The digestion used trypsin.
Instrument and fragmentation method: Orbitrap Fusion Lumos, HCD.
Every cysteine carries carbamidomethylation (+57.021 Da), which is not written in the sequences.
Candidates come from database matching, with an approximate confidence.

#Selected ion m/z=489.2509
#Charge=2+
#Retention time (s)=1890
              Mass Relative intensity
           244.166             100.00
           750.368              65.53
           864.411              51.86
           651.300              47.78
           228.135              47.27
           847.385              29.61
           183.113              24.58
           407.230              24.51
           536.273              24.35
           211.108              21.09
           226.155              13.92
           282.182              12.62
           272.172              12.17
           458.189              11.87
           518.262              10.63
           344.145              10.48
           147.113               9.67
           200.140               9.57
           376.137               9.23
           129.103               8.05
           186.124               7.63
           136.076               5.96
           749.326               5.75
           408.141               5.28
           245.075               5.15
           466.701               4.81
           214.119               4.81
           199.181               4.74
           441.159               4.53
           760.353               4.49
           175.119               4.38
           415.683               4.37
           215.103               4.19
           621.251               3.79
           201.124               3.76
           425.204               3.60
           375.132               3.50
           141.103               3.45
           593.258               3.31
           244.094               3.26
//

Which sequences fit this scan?
LNVDEYPK
Chance of being right: 0.99
Lower-ranked matches: none

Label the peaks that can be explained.
129.103 y1-H2O, 136.076 imm(Y), 147.113 y1, 186.124 internal-NV-CO, 200.140 a2, 211.108 b2-NH3, 214.119 internal-NV, 215.103 internal-VD, 226.155 y2-H2O, 228.135 b2, 244.166 y2, 245.075 internal-DE, 344.145 internal-VDE, 407.230 y3, 408.141 internal-DEY, 425.204 b4-NH3, 458.189 internal-NVDE, 518.262 y4-H2O, 536.273 y4, 651.300 y5, 750.368 y6, 847.385 y7-NH3, 864.411 y7

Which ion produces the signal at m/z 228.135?
The ion observed at m/z 228.135 is b2. It represents the first 2 residues (LN), charge 1+.

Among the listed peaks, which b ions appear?
b2.

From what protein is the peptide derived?
Thioredoxin (Moth_1673, Q2RHW4), residues 60 to 67 (shared; other genes: 1).